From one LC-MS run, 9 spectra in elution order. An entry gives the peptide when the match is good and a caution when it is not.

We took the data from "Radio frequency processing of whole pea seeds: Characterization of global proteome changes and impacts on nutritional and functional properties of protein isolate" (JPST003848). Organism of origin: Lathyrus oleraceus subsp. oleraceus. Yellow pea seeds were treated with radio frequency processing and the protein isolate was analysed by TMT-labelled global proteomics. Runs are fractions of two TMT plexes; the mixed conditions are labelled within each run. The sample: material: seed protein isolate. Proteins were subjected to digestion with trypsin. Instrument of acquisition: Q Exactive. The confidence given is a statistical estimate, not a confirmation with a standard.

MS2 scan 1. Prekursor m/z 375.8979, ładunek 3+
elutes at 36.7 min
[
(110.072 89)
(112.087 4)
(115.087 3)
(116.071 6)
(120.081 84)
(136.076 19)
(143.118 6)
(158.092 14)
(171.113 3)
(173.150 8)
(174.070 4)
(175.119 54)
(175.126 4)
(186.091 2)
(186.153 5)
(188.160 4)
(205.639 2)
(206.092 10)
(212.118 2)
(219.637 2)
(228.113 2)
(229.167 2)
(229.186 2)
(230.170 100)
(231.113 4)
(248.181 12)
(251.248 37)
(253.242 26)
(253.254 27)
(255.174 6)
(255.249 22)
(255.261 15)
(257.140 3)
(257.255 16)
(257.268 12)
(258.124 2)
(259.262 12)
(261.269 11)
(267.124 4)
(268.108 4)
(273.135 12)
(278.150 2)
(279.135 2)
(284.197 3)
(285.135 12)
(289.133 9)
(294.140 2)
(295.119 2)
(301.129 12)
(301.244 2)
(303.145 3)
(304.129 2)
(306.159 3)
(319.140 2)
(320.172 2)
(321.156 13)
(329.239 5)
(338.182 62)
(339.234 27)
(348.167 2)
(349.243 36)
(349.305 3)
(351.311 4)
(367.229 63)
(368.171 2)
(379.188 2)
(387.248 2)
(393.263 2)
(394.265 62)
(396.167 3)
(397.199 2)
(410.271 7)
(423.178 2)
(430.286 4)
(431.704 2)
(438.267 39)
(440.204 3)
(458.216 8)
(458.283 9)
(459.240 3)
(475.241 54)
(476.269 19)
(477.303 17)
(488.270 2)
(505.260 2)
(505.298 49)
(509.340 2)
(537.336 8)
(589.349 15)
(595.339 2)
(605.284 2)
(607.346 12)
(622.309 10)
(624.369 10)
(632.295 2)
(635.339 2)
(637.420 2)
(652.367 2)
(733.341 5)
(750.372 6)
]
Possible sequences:
  (+229.16)-HAVLGLMR | 0.70
  (+229.16)-HAVIGLMR | 0.30
Leucine and isoleucine cannot be told apart here.
Explained peaks for the leading candidate: 175.119 -> y1; 306.159 -> y2; 476.269 -> y4; 589.349 -> y5; 367.229 -> b1; 438.267 -> b2; 219.637 -> b2^2; 537.336 -> b3; 158.092 -> y1-17; 289.133 -> y2-17; 459.240 -> y4-17; 339.234 -> a1; 410.271 -> a2; 509.340 -> a3; 284.197 -> internal-AVL; 110.072 -> Imm-H; 112.087 -> Imm-R-17; 230.170 -> tag ion

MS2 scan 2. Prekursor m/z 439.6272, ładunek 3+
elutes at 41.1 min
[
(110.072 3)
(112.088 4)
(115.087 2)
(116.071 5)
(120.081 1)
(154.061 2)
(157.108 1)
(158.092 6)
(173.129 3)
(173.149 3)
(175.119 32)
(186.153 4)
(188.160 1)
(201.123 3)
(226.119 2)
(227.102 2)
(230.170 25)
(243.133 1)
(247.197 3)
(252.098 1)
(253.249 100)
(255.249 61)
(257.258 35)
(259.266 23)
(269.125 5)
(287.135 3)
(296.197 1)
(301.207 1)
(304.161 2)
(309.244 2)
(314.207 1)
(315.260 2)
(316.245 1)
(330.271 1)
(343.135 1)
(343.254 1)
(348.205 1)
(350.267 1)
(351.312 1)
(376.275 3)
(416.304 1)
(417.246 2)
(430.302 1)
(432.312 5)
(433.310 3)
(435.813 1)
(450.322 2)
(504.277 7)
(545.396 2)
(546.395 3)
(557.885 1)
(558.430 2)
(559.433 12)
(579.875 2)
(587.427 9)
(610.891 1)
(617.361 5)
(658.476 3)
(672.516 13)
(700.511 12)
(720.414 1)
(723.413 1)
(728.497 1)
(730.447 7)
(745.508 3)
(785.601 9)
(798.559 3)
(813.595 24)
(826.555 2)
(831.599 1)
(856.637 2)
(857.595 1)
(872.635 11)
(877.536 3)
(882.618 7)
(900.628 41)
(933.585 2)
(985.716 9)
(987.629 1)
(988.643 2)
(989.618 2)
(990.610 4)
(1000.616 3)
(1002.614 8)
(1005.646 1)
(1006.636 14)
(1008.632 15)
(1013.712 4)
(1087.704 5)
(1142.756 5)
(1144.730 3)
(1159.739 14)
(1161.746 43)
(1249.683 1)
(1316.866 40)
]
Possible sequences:
  (+229.16)-K(+229.16)LLSIER | 0.99
Precursor mass error: +0.3 ppm
Matched intensity: 40%
Explained peaks: 175.119 -> y1; 304.161 -> y2; 417.246 -> y3; 504.277 -> y4; 617.361 -> y5; 730.447 -> y6; 587.427 -> b1; 700.511 -> b2; 813.595 -> b3; 900.628 -> b4; 1013.712 -> b5; 1142.756 -> b6; 157.108 -> y1-18; 158.092 -> y1-17; 287.135 -> y2-17; 882.618 -> b4-18; 559.433 -> a1; 672.516 -> a2; 785.601 -> a3; 872.635 -> a4; 985.716 -> a5; 1316.866 -> precursor; 296.197 -> internal-LLS-18; 314.207 -> internal-LLS; 112.088 -> Imm-R-17; 230.170 -> tag ion

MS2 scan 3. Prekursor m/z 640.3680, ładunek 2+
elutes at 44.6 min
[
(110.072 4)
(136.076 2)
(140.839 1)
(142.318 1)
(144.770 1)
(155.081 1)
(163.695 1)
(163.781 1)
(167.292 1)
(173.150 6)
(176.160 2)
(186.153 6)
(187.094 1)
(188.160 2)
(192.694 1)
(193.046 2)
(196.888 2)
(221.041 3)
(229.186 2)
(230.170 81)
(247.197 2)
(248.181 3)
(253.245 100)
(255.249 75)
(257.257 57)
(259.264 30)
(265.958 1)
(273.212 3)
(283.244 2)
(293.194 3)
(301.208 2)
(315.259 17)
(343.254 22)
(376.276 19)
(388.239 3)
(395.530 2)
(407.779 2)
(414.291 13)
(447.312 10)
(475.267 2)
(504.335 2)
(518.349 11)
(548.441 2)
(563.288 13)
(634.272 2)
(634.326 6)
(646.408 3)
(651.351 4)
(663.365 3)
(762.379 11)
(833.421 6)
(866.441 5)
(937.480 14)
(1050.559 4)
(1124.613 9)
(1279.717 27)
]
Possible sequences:
  [+229.1629]-IAC[+45.9877]AQAAK[+229.1629] | 0.90
Explained peaks: 376.276 -> y1; 447.312 -> y2; 518.349 -> y3; 646.408 -> y4; 866.441 -> y6; 937.480 -> y7; 343.254 -> b1; 414.291 -> b2; 563.288 -> b3; 634.326 -> b4; 762.379 -> b5; 833.421 -> b6; 315.259 -> a1; 230.170 -> tag ion

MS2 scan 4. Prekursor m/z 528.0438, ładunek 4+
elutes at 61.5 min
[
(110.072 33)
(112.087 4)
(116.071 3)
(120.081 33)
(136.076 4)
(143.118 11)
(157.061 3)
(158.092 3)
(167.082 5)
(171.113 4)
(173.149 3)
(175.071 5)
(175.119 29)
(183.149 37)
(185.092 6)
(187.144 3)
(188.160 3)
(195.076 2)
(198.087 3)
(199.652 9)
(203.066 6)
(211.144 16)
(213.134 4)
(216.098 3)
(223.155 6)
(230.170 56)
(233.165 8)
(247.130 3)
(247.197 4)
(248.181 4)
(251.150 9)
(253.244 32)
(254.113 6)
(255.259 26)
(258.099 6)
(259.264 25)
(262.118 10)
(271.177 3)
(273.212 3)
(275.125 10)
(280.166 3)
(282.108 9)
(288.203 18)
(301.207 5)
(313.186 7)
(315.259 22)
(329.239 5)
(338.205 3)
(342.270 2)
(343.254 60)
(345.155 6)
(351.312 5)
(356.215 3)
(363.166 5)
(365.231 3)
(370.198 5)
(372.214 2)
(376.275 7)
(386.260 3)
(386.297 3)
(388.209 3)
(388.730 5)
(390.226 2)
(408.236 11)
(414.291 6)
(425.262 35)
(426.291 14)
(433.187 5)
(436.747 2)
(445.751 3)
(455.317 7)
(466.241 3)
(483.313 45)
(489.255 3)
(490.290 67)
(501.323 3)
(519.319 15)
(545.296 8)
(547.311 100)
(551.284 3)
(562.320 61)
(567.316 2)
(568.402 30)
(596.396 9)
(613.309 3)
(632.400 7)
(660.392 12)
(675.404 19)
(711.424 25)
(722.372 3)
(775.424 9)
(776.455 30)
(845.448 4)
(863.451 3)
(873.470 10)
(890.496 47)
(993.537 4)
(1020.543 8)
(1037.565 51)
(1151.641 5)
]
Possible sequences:
  (+229.16)-LM(+15.99)GLDSPLFNTLHHIR | 0.99
Precursor mass error: +2.7 ppm
Matched intensity: 78%
Explained peaks: 175.119 -> y1; 288.203 -> y2; 425.262 -> y3; 213.134 -> y3^2; 562.320 -> y4; 675.404 -> y5; 338.205 -> y5^2; 776.455 -> y6; 388.730 -> y6^2; 890.496 -> y7; 445.751 -> y7^2; 1037.565 -> y8; 343.254 -> b1; 490.290 -> b2; 547.311 -> b3; 660.392 -> b4; 775.424 -> b5; 158.092 -> y1-17; 271.177 -> y2-17; 408.236 -> y3-17; 545.296 -> y4-17; 873.470 -> y7-17; 436.747 -> y7-18^2; 1020.543 -> y8-17; 567.316 -> y9-17^2; 426.291 -> b2-64; 483.313 -> b3-64; 596.396 -> b4-64; 711.424 -> b5-64; 315.259 -> a1; 519.319 -> a3; 632.400 -> a4; 143.118 -> internal-GL-28; 167.082 -> internal-SP-18; 171.113 -> internal-GL; 175.071 -> internal-DS-28; 183.149 -> internal-PL-28; 185.092 -> internal-SP; 198.087 -> internal-NT-18; 203.066 -> internal-DS; 211.144 -> internal-PL; 216.098 -> internal-NT; 223.155 -> internal-LH-28; 247.130 -> internal-HH-28; 251.150 -> internal-LH; 262.118 -> internal-FN; 275.125 -> internal-HH; 345.155 -> internal-FNT-18; 363.166 -> internal-FNT; 388.209 -> internal-LHH; 466.241 -> internal-NTLH; 489.255 -> internal-TLHH; 110.072 -> Imm-H; 112.087 -> Imm-R-17; 120.081 -> Imm-F; 230.170 -> tag ion

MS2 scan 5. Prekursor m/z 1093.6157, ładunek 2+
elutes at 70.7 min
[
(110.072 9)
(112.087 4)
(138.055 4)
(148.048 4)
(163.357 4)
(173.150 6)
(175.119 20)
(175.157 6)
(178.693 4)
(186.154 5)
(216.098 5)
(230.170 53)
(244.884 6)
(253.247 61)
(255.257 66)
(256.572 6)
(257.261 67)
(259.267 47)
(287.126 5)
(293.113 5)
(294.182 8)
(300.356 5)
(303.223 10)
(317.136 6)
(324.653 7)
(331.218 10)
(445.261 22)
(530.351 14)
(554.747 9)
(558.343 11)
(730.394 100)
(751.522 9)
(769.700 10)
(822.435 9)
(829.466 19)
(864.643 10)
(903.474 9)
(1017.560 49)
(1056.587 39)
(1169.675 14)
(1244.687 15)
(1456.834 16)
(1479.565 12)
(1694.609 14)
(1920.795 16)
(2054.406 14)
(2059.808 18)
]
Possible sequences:
  (+229.16)-TGGLGDVLGGLPPVLAGNGHR | 0.90
Precursor mass error: -0.1 ppm
Matched intensity: 49%
Explained peaks: 175.119 -> y1; 1017.560 -> y10; 1244.687 -> y13; 1456.834 -> y15; 331.218 -> b1; 445.261 -> b3; 558.343 -> b4; 730.394 -> b6; 829.466 -> b7; 1056.587 -> b10; 1169.675 -> b11; 903.474 -> y9-17; 303.223 -> a1; 530.351 -> a4; 294.182 -> internal-PPV; 110.072 -> Imm-H; 112.087 -> Imm-R-17; 230.170 -> tag ion

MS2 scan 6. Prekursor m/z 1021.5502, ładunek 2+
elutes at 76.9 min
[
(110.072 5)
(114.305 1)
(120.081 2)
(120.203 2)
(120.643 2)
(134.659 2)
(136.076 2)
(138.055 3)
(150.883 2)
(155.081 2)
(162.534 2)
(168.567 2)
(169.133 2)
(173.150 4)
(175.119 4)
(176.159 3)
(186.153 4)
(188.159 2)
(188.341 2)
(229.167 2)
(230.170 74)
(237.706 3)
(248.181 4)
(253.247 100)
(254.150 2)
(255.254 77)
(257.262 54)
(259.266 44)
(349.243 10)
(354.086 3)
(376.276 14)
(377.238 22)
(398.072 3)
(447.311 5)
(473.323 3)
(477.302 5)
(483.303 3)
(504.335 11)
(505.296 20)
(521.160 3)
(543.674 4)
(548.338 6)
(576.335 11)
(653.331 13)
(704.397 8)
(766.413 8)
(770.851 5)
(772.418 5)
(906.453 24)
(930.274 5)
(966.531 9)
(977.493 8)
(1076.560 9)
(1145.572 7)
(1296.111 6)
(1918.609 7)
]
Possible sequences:
  [+229.1629]-FQAQSDAVSLIC[+45.9877]GAK[+229.1629] | 0.90
Explained peaks: 376.276 -> y1; 447.311 -> y2; 504.335 -> y3; 653.331 -> y4; 766.413 -> y5; 966.531 -> y7; 377.238 -> b1; 505.296 -> b2; 576.335 -> b3; 704.397 -> b4; 906.453 -> b6; 977.493 -> b7; 1076.560 -> b8; 1145.572 -> b9-18; 349.243 -> a1; 477.302 -> a2; 548.338 -> a3; 120.081 -> Imm-F; 230.170 -> tag ion

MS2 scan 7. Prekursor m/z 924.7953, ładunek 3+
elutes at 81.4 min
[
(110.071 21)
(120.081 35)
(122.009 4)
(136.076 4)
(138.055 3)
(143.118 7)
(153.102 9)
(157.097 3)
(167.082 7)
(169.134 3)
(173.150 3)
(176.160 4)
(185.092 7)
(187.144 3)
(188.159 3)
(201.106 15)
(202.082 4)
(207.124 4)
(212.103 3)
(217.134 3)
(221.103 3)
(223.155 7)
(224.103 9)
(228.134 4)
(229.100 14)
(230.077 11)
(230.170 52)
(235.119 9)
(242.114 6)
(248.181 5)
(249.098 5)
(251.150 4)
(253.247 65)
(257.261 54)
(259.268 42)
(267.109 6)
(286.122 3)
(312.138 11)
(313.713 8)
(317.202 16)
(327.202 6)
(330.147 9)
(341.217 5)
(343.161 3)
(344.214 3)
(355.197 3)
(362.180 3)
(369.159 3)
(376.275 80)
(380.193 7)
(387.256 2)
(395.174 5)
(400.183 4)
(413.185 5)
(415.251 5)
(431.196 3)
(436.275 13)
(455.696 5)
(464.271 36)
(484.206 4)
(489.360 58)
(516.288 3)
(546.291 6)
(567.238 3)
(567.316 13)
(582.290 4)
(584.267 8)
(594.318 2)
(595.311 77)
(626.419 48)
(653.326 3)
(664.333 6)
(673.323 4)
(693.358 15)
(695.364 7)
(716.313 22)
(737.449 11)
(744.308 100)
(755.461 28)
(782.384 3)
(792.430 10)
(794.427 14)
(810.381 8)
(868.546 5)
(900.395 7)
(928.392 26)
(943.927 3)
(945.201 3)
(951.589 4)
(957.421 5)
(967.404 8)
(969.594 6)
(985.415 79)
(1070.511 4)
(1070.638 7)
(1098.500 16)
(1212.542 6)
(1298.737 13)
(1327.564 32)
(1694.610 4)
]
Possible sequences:
  [+229.1629]-SFMC[+45.9877]PSGINDFPMTTIEHIK[+229.1629] | 0.90
Explained peaks: 376.275 -> y1; 489.360 -> y2; 626.419 -> y3; 313.713 -> y3^2; 755.461 -> y4; 868.546 -> y5; 969.594 -> y6; 1070.638 -> y7; 1298.737 -> y9; 317.202 -> b1; 464.271 -> b2; 595.311 -> b3; 744.308 -> b4; 928.392 -> b6; 985.415 -> b7; 1098.500 -> b8; 1212.542 -> b9; 1327.564 -> b10; 737.449 -> y4-18; 951.589 -> y6-18; 967.404 -> b7-18; 436.275 -> a2; 567.316 -> a3; 716.313 -> a4; 900.395 -> a6; 957.421 -> a7; 1070.511 -> a8; 157.097 -> internal-PS-28; 167.082 -> internal-PS-18; 185.092 -> internal-PS; 201.106 -> internal-PM-28; 202.082 -> internal-ND-28; 223.155 -> internal-HI-28; 224.103 -> internal-PSG-18; 228.134 -> internal-IN; 229.100 -> internal-PM; 230.077 -> internal-ND; 242.114 -> internal-PSG; 249.098 -> internal-EH-18; 251.150 -> internal-HI; 267.109 -> internal-EH; 312.138 -> internal-PMT-18; 330.147 -> internal-PMT; 343.161 -> internal-IND; 355.197 -> internal-PSGI; 362.180 -> internal-IEH-18; 380.193 -> internal-IEH; 400.183 -> internal-GIND; 431.196 -> internal-PMTT; 584.267 -> internal-PSGIND; 673.323 -> internal-PMTTIE; 110.071 -> Imm-H; 120.081 -> Imm-F; 230.170 -> tag ion

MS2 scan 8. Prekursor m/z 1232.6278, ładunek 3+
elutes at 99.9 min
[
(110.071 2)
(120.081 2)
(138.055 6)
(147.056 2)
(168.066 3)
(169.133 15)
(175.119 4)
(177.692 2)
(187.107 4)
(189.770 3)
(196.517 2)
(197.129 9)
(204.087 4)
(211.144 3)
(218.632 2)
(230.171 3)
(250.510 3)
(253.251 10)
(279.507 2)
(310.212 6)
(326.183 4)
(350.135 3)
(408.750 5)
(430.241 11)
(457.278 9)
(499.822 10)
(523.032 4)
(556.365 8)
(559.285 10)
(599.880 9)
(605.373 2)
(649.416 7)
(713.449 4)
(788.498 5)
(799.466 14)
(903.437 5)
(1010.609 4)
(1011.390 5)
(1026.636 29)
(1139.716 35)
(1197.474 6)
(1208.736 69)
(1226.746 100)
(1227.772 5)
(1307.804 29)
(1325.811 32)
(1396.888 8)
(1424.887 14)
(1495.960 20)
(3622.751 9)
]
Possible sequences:
  [+229.1629]-YRPAVPILSVVVPVLTTDSFDWTC[+45.9877]SDESPAR | 0.90
Explained peaks: 175.119 -> y1; 430.241 -> y4; 559.285 -> y5; 1011.390 -> y9; 1197.474 -> y10; 408.750 -> b5^2; 457.278 -> b6^2; 1026.636 -> b7; 1139.716 -> b8; 1226.746 -> b9; 1325.811 -> b10; 1424.887 -> b11; 326.183 -> y3-17; 799.466 -> b5-17; 1208.736 -> b9-18; 1307.804 -> b10-18; 1396.888 -> a11; 169.133 -> internal-VP-28; 187.107 -> internal-SV; 197.129 -> internal-VP; 211.144 -> internal-PI; 310.212 -> internal-VPI; 350.135 -> internal-DSF; 120.081 -> Imm-F; 230.171 -> tag ion

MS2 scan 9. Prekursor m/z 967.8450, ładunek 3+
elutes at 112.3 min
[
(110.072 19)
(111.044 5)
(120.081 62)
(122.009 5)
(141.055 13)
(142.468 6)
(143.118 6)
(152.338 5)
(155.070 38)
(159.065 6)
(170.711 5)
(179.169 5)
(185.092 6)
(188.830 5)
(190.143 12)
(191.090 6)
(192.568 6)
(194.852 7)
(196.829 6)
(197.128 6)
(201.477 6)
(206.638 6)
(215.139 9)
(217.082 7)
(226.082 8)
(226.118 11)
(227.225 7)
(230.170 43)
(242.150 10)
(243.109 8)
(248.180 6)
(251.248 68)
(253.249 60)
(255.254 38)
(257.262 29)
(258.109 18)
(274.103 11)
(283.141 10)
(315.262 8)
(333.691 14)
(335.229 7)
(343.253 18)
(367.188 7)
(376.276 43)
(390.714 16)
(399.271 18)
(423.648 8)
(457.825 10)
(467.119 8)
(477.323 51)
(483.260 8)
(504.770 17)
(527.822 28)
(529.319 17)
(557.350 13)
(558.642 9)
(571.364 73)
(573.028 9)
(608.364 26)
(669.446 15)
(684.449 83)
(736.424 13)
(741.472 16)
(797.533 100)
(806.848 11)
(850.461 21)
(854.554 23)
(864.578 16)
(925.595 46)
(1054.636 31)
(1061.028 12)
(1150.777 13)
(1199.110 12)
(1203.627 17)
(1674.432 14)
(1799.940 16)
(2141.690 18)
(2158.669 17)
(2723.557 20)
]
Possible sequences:
  [+229.1629]-LLDLLQEC[+45.9877]FSEGLITTNQMTK[+229.1629] | 0.90
Explained peaks: 376.276 -> y1; 477.323 -> y2; 608.364 -> y3; 736.424 -> y4; 850.461 -> y5; 343.253 -> b1; 571.364 -> b3; 684.449 -> b4; 797.533 -> b5; 925.595 -> b6; 1054.636 -> b7; 1203.627 -> b8; 315.262 -> a1; 274.103 -> internal-SEG; 120.081 -> Imm-F; 230.170 -> tag ion